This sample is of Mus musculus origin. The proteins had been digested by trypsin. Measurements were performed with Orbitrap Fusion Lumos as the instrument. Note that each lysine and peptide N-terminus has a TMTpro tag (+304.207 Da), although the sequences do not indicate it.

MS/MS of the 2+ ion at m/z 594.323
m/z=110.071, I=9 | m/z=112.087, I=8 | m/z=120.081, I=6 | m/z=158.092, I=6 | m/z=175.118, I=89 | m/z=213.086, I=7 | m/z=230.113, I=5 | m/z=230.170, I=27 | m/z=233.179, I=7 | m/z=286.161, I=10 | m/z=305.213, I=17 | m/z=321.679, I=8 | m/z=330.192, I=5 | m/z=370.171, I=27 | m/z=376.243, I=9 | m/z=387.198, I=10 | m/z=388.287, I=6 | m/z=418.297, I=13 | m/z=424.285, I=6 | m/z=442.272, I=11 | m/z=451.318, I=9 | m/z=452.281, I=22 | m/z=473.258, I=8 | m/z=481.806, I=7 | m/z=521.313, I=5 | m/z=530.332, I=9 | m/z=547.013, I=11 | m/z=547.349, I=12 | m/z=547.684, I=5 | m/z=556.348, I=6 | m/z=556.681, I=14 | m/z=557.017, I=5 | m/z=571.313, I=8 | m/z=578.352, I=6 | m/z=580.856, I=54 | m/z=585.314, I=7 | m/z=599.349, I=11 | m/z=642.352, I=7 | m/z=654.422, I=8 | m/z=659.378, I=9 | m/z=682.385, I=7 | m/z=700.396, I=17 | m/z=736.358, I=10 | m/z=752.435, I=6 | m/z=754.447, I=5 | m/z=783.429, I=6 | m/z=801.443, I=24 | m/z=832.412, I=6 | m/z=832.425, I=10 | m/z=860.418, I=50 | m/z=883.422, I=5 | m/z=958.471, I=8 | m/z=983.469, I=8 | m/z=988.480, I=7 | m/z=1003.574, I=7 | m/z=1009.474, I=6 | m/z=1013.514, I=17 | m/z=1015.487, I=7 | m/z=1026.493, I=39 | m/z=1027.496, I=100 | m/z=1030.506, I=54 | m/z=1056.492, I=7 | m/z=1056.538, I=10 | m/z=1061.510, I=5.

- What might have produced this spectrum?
  1) FFTTPDR (98%)

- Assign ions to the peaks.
  112.09 imm(R-NH3), 120.08 imm(F), 158.09 y1-NH3, 175.12 y1, 305.21 cleaved tag, 370.17 y3-NH3, 387.20 y3, 424.29 a1, 452.28 b1, 585.31 p-H2O++, 599.35 b2, 682.39 b3-H2O, 700.40 b3, 736.36 y6, 783.43 b4-H2O, 801.44 b4, 1013.51 b6

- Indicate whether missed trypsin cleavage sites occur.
  There are none.

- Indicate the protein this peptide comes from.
  Fibroleukin (Fgl2, P12804), residues 348 to 354.

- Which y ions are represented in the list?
  y1, y3 and y6.

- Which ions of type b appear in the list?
  b1, b2, b3, b4 and b6.